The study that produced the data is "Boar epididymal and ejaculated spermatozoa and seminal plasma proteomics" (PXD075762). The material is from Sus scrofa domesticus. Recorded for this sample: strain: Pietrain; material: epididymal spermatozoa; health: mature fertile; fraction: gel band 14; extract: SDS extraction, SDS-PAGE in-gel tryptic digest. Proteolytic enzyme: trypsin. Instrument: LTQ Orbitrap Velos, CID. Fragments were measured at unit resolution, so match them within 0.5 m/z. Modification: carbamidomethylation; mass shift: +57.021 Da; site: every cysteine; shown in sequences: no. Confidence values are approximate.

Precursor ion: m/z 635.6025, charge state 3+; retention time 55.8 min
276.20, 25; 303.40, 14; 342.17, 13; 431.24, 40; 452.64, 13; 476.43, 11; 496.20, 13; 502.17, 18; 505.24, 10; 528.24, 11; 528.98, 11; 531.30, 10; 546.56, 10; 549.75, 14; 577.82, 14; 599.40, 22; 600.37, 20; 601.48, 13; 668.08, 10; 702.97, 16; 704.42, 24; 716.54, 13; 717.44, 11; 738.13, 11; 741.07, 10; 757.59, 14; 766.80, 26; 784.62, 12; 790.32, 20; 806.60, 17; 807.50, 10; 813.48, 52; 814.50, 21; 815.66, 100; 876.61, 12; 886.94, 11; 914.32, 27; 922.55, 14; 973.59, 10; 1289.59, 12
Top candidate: DCPEPDVTDCVWQQR
Match probability: 0.99
Chemical formula: C78H117N23O29S2
Monoisotopic mass: 1903.7829 Da
Precursor mass error: +1.5 ppm
Matched intensity: 56%
Backbone bonds with an ion: 9 of 14
Precursor neutral mass: 1903.786 Da
Residues whose order the peaks leave open: D1-C2, P5-V7, V11-W12, Q14-R15
Fragment matches: 303.40 y2, 431.24 y3, 716.54 y5, 876.61 y6, 496.20 y7(2+), 766.80 y12(2+), 815.66 y13(2+), 276.20 b2, 502.17 b4, 813.48 b7, 914.32 b8, 738.13 b12(2+), 806.60 y13-H2O(2+), 599.40 b5 or y4-H2O, 814.50 b7+i